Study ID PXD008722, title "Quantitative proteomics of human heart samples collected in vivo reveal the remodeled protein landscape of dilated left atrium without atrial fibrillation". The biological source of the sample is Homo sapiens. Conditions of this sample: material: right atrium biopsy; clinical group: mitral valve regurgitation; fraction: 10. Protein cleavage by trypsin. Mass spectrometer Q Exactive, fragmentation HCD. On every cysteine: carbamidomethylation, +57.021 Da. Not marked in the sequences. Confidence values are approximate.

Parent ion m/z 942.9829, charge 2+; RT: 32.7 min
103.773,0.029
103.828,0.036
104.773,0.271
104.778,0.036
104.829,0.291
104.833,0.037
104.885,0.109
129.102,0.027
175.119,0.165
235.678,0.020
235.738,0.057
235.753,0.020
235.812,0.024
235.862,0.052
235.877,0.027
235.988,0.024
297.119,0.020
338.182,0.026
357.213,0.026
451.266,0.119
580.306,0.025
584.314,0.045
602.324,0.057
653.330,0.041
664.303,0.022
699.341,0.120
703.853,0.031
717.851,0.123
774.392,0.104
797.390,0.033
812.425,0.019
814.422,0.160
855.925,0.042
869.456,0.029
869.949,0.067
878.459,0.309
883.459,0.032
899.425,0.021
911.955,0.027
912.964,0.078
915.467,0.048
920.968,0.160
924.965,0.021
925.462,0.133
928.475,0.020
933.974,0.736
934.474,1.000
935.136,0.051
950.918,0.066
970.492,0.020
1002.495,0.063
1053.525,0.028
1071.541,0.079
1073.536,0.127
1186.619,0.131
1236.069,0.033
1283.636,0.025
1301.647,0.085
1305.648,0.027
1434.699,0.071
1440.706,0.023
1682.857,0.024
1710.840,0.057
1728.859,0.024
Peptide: EQGLRDIASTPHELYR
Estimated confidence: high, 99%
Alternative assignments: -
Mods: none; Mass error: +1.2 ppm; Intensity explained: 68%; Backbone bonds with an ion: 11 of 15; Protein match: Collagen alpha-2(VI) chain (COL6A2, P12110); Location: 198-213; Taxon: Homo sapiens; Neutral mass: 1883.951 Da
Marked peaks:
y1	175.12
b3-H2O	297.12
y2	338.18
y3	451.27
y4	580.31
b5	584.31
b12 2+	653.33
b6	699.34
b13 2+	717.85
b14 2+	774.39
y6-NH3	797.39
b7	812.43
y6	814.42
b15 2+	855.93
y15-H2O 2+	869.46
y15-NH3 2+	869.95
y15 2+	878.46
b8	883.46
y7	915.47
parent-H2O 2+	933.97
parent-NH3 2+	934.47
b9	970.49
y8	1002.50
b10-H2O	1053.53
b10	1071.54
y9	1073.54
y10	1186.62
y11-H2O	1283.64
y11	1301.65
b12	1305.65
b13	1434.70
a15	1682.86
b15	1710.84